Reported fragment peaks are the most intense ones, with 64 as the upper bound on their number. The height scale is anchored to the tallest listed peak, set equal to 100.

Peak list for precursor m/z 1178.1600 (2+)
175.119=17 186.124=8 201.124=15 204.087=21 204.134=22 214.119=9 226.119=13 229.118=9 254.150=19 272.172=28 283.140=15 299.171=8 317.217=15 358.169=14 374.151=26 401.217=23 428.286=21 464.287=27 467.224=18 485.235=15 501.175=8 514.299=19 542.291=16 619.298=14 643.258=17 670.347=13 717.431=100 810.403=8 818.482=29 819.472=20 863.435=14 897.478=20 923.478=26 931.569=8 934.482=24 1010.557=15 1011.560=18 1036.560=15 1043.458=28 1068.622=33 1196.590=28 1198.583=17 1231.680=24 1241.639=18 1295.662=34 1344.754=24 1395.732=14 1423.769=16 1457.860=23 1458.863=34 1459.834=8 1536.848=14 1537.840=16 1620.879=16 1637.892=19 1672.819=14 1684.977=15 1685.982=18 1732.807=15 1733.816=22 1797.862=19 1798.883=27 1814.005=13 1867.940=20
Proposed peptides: {"DKNALQNIILYHLTPGVFIGK isolated at M+1": "90%"}
Modified residues: none; Molecular formula: C110H176N28O29; Explained intensity: 51%; Source protein: Periostin (POSTN, Q15063); Protein positions: 555-575; Species: Homo sapiens; Precursor neutral mass: 2354.305 Da (M+1 peak)
Ions assigned: y2 204.134, y3 317.217, y4 464.287, y7 717.431, y8 818.482, y9 931.569, y10 1068.622, y11 1231.680, y12 1344.754, y13 1457.860, y15 1684.977, b3 358.169, b5 542.291, b6 670.347, b8 897.478, b9 1010.557, b12 1423.769, b13 1536.848, b14 1637.892, y2-18 186.124, b2-18 226.119, b14-17 1620.879, a5 514.299, int(PGV) 254.150, int(NAL) 299.171, int(PGVF) 401.217, b9 iso1 1011.560, y13 iso1 1458.863, b13 iso1 1537.840, y15 iso1 1685.982

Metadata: Species sampled: Homo sapiens. Conditions of this sample: material: colon mucosa biopsy (sigmoid); clinical group: ulcerative colitis (non-inflamed tissue); method: nanoLC C18, Q Exactive Plus, positive DDA, label-free. Digest: trypsin. Peptide fragmentation: HCD.